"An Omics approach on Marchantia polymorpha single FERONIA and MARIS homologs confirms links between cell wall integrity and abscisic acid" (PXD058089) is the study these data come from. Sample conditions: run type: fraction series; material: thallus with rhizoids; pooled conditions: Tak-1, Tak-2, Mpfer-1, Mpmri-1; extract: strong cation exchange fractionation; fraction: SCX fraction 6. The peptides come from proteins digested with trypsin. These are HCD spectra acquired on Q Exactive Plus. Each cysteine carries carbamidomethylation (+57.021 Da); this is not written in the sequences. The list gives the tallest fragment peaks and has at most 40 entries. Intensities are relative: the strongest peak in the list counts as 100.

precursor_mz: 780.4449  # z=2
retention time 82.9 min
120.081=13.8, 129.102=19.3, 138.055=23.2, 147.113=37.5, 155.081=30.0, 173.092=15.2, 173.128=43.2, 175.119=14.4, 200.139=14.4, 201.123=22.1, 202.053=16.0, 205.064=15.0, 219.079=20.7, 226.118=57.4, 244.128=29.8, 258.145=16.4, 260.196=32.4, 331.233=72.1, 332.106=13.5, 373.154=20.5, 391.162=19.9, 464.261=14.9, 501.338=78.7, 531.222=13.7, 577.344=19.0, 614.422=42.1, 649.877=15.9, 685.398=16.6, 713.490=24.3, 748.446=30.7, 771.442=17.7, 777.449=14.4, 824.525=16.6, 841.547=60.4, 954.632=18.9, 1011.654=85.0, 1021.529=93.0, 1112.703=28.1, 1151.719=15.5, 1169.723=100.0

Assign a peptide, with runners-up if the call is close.
ATAM[+15.9949]GTGIQVIGIALK
How sure: 0.99

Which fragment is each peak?
y1-H2O+: 129.102
y1+: 147.113
b2-H2O+: 155.081
b2+: 173.092
internal M[+15.9949]G: 205.064
internal AM[+15.9949]: 219.079
b3-H2O+: 226.118
b3+: 244.128
y2+: 260.196
y3+: 331.233
b4-H2O+: 373.154
b4+: 391.162
y5+: 501.338
b6-H2O+: 531.222
y6+: 614.422
y13-H2O++: 649.877
y14-H2O++: 685.398
y7+: 713.490
precursor-CH4SO++: 748.446
precursor-H2O++: 771.442
y8-NH3+: 824.525
y8+: 841.547
y9+: 954.632
y10+: 1011.654
y11+: 1112.703
y12-H2O+: 1151.719
y12+: 1169.723

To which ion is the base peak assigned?
The peak at m/z 1169.723 is assigned to y12+, which represents the last 12 residues (GTGIQVIGIALK), charge 1+.

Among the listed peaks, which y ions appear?
y1, y2, y3, y5, y6, y7, y8, y9, y10, y11 and y12.

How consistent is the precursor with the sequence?
Calculated m/z 780.4449 implies an error of 0.0 ppm.

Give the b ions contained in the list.
b2, b3 and b4.